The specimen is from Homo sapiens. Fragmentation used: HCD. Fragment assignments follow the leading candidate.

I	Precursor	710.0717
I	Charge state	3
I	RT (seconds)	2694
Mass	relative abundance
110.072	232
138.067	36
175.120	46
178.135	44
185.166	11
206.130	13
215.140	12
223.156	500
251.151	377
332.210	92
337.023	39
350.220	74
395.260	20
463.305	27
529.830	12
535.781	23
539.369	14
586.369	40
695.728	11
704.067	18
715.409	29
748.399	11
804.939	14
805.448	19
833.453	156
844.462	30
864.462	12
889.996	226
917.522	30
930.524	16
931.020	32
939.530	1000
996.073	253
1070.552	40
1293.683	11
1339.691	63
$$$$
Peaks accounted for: 110.072: imm(H), 175.120: y1, 223.156: a2, 251.151: b2, 332.210: b3-H2O, 350.220: b3, 395.260: b7^2, 463.305: b4, 529.830: b10^2, 535.781: y9^2, 586.369: y5, 704.067: p-H2O^3, 715.409: y6, 748.399: y13^2, 804.939: y14^2, 833.453: y15^2, 844.462: y7, 864.462: b16^2, 889.996: y16^2, 930.524: y17-H2O^2, 931.020: y17-NH3^2, 939.530: y17^2, 996.073: y18^2, 1070.552: y9, 1339.691: y12
Proposed sequence: HIVLGLRPATPEEEGQIIR - 99%
PTMs: none
Calculated monoisotopic mass: 2127.1800 Da
Mass error: +6.2 ppm
Stretches of unproven order: P8-T10, P11-E12, G15-Q16